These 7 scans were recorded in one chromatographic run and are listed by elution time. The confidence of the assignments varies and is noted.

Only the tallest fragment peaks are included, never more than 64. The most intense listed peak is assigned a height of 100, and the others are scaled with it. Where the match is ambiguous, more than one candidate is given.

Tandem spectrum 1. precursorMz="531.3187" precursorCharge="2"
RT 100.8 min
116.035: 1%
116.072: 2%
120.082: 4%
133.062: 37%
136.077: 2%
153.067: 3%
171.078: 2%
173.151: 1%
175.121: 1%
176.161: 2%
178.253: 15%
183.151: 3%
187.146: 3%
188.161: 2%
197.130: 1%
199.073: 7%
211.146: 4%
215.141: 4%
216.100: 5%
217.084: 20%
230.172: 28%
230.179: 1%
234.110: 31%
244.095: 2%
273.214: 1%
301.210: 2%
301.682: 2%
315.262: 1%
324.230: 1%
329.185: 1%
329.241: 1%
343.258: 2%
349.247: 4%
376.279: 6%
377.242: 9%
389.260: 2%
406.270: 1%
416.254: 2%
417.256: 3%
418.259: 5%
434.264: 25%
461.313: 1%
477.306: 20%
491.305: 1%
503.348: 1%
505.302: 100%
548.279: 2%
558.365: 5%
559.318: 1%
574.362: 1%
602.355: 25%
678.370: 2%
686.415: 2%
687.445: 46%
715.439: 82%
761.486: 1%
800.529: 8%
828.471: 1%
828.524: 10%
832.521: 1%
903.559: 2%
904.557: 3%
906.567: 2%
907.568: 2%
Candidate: [+229.1629]-FGAPLITN
Estimated probability: 0.99
Assignments:
116.035: 1% = y1-NH3
116.072: 2% = ?
120.082: 4% = imm(F)
133.062: 37% = y1
136.077: 2% = ?
153.067: 3% = ?
171.078: 2% = ?
173.151: 1% = ?
175.121: 1% = ?
176.161: 2% = ?
178.253: 15% = ?
183.151: 3% = int PL-CO
187.146: 3% = int IT-CO
188.161: 2% = ?
197.130: 1% = int IT-H2O
199.073: 7% = ?
211.146: 4% = int PL
215.141: 4% = int IT
216.100: 5% = y2-H2O
217.084: 20% = y2-NH3
230.172: 28% = whole tag
230.179: 1% = ?
234.110: 31% = y2
244.095: 2% = ?
273.214: 1% = ?
301.210: 2% = ?
301.682: 2% = ?
315.262: 1% = ?
324.230: 1% = int PLI
329.185: 1% = y3-H2O
329.241: 1% = ?
343.258: 2% = ?
349.247: 4% = a1
376.279: 6% = ?
377.242: 9% = b1
389.260: 2% = ?
406.270: 1% = a2
416.254: 2% = b2-H2O
417.256: 3% = ?
418.259: 5% = ?
434.264: 25% = b2
461.313: 1% = ?
477.306: 20% = a3
491.305: 1% = ?
503.348: 1% = ?
505.302: 100% = b3
548.279: 2% = ?
558.365: 5% = ?
559.318: 1% = ?
574.362: 1% = a4
602.355: 25% = b4
678.370: 2% = ?
686.415: 2% = ?
687.445: 46% = a5
715.439: 82% = b5
761.486: 1% = ?
800.529: 8% = a6
828.471: 1% = ?
828.524: 10% = b6
832.521: 1% = ?
903.559: 2% = ?
904.557: 3% = ?
906.567: 2% = ?
907.568: 2% = ?

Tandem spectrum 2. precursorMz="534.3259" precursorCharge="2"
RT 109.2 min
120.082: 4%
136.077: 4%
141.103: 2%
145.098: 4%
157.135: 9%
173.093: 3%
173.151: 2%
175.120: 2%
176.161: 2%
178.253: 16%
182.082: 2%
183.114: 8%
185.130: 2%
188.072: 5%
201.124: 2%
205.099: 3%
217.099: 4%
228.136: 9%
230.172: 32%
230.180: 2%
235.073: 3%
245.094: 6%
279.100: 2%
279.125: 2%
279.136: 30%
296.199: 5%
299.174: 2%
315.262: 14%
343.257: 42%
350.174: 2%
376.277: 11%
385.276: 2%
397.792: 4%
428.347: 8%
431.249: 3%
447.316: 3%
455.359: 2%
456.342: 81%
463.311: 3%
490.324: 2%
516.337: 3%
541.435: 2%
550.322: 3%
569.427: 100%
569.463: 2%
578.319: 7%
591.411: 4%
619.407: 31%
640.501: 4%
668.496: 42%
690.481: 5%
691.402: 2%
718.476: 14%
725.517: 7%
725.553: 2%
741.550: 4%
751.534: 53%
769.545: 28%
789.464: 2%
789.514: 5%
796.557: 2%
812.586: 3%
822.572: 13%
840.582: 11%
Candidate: [+229.1629]-IIYVAPY
Estimated probability: 0.95
Assignments:
120.082: 4% = ?
136.077: 4% = imm(Y)
141.103: 2% = ?
145.098: 4% = ?
157.135: 9% = ?
173.093: 3% = ?
173.151: 2% = ?
175.120: 2% = ?
176.161: 2% = ?
178.253: 16% = ?
182.082: 2% = y1
183.114: 8% = ?
185.130: 2% = ?
188.072: 5% = ?
201.124: 2% = ?
205.099: 3% = ?
217.099: 4% = ?
228.136: 9% = ?
230.172: 32% = whole tag
230.180: 2% = ?
235.073: 3% = ?
245.094: 6% = ?
279.100: 2% = ?
279.125: 2% = ?
279.136: 30% = y2
296.199: 5% = ?
299.174: 2% = ?
315.262: 14% = a1
343.257: 42% = b1
350.174: 2% = y3
376.277: 11% = ?
385.276: 2% = ?
397.792: 4% = ?
428.347: 8% = a2
431.249: 3% = ?
447.316: 3% = ?
455.359: 2% = ?
456.342: 81% = b2
463.311: 3% = ?
490.324: 2% = ?
516.337: 3% = ?
541.435: 2% = ?
550.322: 3% = ?
569.427: 100% = ?
569.463: 2% = ?
578.319: 7% = ?
591.411: 4% = a3
619.407: 31% = b3
640.501: 4% = ?
668.496: 42% = ?
690.481: 5% = a4
691.402: 2% = ?
718.476: 14% = b4
725.517: 7% = ?
725.553: 2% = ?
741.550: 4% = ?
751.534: 53% = ?
769.545: 28% = ?
789.464: 2% = ?
789.514: 5% = b5
796.557: 2% = ?
812.586: 3% = ?
822.572: 13% = ?
840.582: 11% = ?

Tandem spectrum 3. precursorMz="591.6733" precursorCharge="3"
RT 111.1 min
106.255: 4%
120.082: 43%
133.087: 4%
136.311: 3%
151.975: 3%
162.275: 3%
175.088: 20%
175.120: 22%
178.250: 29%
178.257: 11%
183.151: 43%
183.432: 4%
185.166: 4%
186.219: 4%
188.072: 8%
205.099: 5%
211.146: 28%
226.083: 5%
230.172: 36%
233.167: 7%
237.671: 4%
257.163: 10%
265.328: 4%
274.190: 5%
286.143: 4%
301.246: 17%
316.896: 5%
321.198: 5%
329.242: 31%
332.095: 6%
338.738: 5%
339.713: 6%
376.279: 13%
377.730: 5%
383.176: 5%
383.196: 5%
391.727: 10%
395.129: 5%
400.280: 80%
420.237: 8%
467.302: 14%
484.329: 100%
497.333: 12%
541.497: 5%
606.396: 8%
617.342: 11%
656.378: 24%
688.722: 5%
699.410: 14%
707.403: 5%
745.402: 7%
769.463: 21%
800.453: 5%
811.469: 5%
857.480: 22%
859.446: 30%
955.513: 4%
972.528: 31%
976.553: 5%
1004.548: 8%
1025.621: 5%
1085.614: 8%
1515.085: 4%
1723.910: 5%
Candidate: [+229.1629]-VAPW[+15.9949]TGFLGDPIVR
Estimated probability: 0.75
Assignments:
106.255: 4% = ?
120.082: 43% = imm(F)
133.087: 4% = ?
136.311: 3% = ?
151.975: 3% = ?
162.275: 3% = ?
175.088: 20% = ?
175.120: 22% = y1
178.250: 29% = ?
178.257: 11% = ?
183.151: 43% = int PI-CO
183.432: 4% = ?
185.166: 4% = ?
186.219: 4% = ?
188.072: 8% = ?
205.099: 5% = int GF
211.146: 28% = int PI
226.083: 5% = ?
230.172: 36% = whole tag
233.167: 7% = ?
237.671: 4% = ?
257.163: 10% = y2-NH3
265.328: 4% = ?
274.190: 5% = y2
286.143: 4% = int LGD
301.246: 17% = a1
316.896: 5% = ?
321.198: 5% = ?
329.242: 31% = b1
332.095: 6% = ?
338.738: 5% = ?
339.713: 6% = ?
376.279: 13% = ?
377.730: 5% = ?
383.176: 5% = ?
383.196: 5% = int LGDP
391.727: 10% = ?
395.129: 5% = ?
400.280: 80% = b2
420.237: 8% = ?
467.302: 14% = y4-NH3
484.329: 100% = y4
497.333: 12% = b3
541.497: 5% = ?
606.396: 8% = ?
617.342: 11% = ?
656.378: 24% = y6
688.722: 5% = ?
699.410: 14% = b4
707.403: 5% = ?
745.402: 7% = ?
769.463: 21% = y7
800.453: 5% = b5
811.469: 5% = ?
857.480: 22% = b6
859.446: 30% = ?
955.513: 4% = ?
972.528: 31% = ?
976.553: 5% = a7
1004.548: 8% = b7
1025.621: 5% = ?
1085.614: 8% = ?
1515.085: 4% = ?
1723.910: 5% = ?

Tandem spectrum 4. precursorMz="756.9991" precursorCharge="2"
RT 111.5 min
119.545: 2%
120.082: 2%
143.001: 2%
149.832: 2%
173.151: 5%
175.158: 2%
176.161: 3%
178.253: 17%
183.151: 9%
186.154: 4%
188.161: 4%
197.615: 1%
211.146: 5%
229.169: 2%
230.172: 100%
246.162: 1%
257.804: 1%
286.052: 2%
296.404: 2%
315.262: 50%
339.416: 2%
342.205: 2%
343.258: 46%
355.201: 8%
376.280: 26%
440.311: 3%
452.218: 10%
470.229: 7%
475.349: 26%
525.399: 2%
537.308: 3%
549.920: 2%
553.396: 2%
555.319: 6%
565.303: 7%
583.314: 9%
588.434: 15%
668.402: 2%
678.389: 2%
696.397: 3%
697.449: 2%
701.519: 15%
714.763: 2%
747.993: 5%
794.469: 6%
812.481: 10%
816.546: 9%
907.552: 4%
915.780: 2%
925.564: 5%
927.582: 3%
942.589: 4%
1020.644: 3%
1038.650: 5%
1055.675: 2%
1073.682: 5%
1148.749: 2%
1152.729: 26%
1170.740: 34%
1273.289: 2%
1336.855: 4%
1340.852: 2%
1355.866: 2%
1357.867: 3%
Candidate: no confident match

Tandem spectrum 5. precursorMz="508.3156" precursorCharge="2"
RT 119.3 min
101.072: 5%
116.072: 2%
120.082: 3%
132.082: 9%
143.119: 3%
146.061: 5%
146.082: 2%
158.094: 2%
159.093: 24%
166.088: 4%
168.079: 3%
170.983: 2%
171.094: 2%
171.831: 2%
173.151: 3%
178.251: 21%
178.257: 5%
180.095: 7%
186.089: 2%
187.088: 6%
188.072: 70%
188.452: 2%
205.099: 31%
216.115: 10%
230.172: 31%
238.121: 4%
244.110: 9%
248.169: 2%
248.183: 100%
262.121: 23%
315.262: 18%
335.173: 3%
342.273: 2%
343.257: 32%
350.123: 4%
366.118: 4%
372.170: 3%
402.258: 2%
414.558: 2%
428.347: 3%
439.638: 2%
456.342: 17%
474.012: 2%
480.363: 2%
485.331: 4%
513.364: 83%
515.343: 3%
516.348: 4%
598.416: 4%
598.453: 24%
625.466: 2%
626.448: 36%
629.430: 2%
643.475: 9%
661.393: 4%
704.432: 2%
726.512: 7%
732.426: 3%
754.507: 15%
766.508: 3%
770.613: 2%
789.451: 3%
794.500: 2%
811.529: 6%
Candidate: [+229.1629]-IIGLQGW
Estimated probability: 0.99
Assignments:
101.072: 5% = imm(Q)
116.072: 2% = ?
120.082: 3% = ?
132.082: 9% = ?
143.119: 3% = ?
146.061: 5% = ?
146.082: 2% = ?
158.094: 2% = int QG-CO
159.093: 24% = imm(W)
166.088: 4% = ?
168.079: 3% = ?
170.983: 2% = ?
171.094: 2% = ?
171.831: 2% = ?
173.151: 3% = ?
178.251: 21% = ?
178.257: 5% = ?
180.095: 7% = ?
186.089: 2% = int QG
187.088: 6% = y1-H2O
188.072: 70% = ?
188.452: 2% = ?
205.099: 31% = y1
216.115: 10% = ?
230.172: 31% = whole tag
238.121: 4% = ?
244.110: 9% = y2-H2O
248.169: 2% = ?
248.183: 100% = ?
262.121: 23% = y2
315.262: 18% = a1
335.173: 3% = ?
342.273: 2% = ?
343.257: 32% = b1
350.123: 4% = ?
366.118: 4% = ?
372.170: 3% = y3-H2O
402.258: 2% = ?
414.558: 2% = ?
428.347: 3% = a2
439.638: 2% = ?
456.342: 17% = b2
474.012: 2% = ?
480.363: 2% = ?
485.331: 4% = ?
513.364: 83% = b3
515.343: 3% = ?
516.348: 4% = ?
598.416: 4% = ?
598.453: 24% = a4
625.466: 2% = ?
626.448: 36% = b4
629.430: 2% = ?
643.475: 9% = ?
661.393: 4% = ?
704.432: 2% = ?
726.512: 7% = a5
732.426: 3% = ?
754.507: 15% = b5
766.508: 3% = ?
770.613: 2% = ?
789.451: 3% = ?
794.500: 2% = b6-NH3
811.529: 6% = b6

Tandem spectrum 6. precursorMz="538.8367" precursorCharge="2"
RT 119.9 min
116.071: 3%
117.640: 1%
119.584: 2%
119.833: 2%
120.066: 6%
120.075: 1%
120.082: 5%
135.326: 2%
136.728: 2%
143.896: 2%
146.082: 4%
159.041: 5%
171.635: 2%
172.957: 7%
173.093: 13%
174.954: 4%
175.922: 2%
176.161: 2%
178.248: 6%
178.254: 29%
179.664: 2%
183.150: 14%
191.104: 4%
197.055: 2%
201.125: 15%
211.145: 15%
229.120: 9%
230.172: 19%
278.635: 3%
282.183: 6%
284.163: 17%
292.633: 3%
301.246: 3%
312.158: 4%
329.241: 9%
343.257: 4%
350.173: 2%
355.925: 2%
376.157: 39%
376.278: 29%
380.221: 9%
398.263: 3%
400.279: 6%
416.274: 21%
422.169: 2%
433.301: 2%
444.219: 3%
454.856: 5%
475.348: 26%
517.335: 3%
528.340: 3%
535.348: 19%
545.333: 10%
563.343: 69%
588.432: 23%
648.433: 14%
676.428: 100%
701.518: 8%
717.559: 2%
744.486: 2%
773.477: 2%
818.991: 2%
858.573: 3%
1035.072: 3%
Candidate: [+229.1629]-VSFLPLAT
Estimated probability: 0.99
Assignments:
116.071: 3% = ?
117.640: 1% = ?
119.584: 2% = ?
119.833: 2% = ?
120.066: 6% = y1
120.075: 1% = ?
120.082: 5% = imm(F)
135.326: 2% = ?
136.728: 2% = ?
143.896: 2% = ?
146.082: 4% = ?
159.041: 5% = ?
171.635: 2% = ?
172.957: 7% = ?
173.093: 13% = y2-H2O
174.954: 4% = ?
175.922: 2% = ?
176.161: 2% = ?
178.248: 6% = ?
178.254: 29% = ?
179.664: 2% = ?
183.150: 14% = int LP-CO
191.104: 4% = y2
197.055: 2% = ?
201.125: 15% = ?
211.145: 15% = int LP
229.120: 9% = ?
230.172: 19% = whole tag
278.635: 3% = ?
282.183: 6% = int PLA
284.163: 17% = ?
292.633: 3% = ?
301.246: 3% = a1
312.158: 4% = ?
329.241: 9% = b1
343.257: 4% = ?
350.173: 2% = ?
355.925: 2% = ?
376.157: 39% = ?
376.278: 29% = ?
380.221: 9% = ?
398.263: 3% = b2-H2O
400.279: 6% = ?
416.274: 21% = b2
422.169: 2% = ?
433.301: 2% = ?
444.219: 3% = ?
454.856: 5% = ?
475.348: 26% = ?
517.335: 3% = ?
528.340: 3% = ?
535.348: 19% = a3
545.333: 10% = b3-H2O
563.343: 69% = b3
588.432: 23% = ?
648.433: 14% = a4
676.428: 100% = b4
701.518: 8% = ?
717.559: 2% = ?
744.486: 2% = ?
773.477: 2% = b5
818.991: 2% = ?
858.573: 3% = ?
1035.072: 3% = ?

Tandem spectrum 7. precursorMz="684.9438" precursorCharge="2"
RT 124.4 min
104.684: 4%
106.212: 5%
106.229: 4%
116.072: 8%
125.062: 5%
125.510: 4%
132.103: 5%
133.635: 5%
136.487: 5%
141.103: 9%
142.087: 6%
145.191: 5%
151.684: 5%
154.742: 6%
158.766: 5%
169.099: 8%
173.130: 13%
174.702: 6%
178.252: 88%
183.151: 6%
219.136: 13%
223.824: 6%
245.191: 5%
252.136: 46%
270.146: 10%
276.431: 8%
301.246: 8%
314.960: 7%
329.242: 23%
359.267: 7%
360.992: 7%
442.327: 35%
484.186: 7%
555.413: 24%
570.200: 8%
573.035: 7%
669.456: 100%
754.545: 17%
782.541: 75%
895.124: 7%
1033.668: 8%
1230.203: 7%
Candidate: [+229.1629]-VIINLPATVSL
Estimated probability: 0.99
Assignments:
104.684: 4% = ?
106.212: 5% = ?
106.229: 4% = ?
116.072: 8% = ?
125.062: 5% = ?
125.510: 4% = ?
132.103: 5% = y1
133.635: 5% = ?
136.487: 5% = ?
141.103: 9% = int PA-CO
142.087: 6% = ?
145.191: 5% = ?
151.684: 5% = ?
154.742: 6% = ?
158.766: 5% = ?
169.099: 8% = int PA
173.130: 13% = ?
174.702: 6% = ?
178.252: 88% = ?
183.151: 6% = ?
219.136: 13% = y2
223.824: 6% = ?
245.191: 5% = ?
252.136: 46% = int PAT-H2O
270.146: 10% = int PAT
276.431: 8% = ?
301.246: 8% = a1
314.960: 7% = ?
329.242: 23% = b1
359.267: 7% = ?
360.992: 7% = ?
442.327: 35% = b2
484.186: 7% = ?
555.413: 24% = b3
570.200: 8% = ?
573.035: 7% = ?
669.456: 100% = b4
754.545: 17% = a5
782.541: 75% = b5
895.124: 7% = ?
1033.668: 8% = b8-H2O
1230.203: 7% = ?

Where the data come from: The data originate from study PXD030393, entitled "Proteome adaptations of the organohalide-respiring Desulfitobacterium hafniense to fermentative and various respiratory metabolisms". organism=Desulfitobacterium hafniense DCB-2. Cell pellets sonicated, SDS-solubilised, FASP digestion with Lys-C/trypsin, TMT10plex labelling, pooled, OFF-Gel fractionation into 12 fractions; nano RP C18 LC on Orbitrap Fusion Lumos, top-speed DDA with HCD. Conditions of this sample: strain: DCB-2; material: cells; extract: OFF-Gel peptide fraction; fraction: 06. Proteins were subjected to digestion with trypsin. The peptide ions were fragmented by HCD; the mass spectrometer was Orbitrap Fusion Lumos.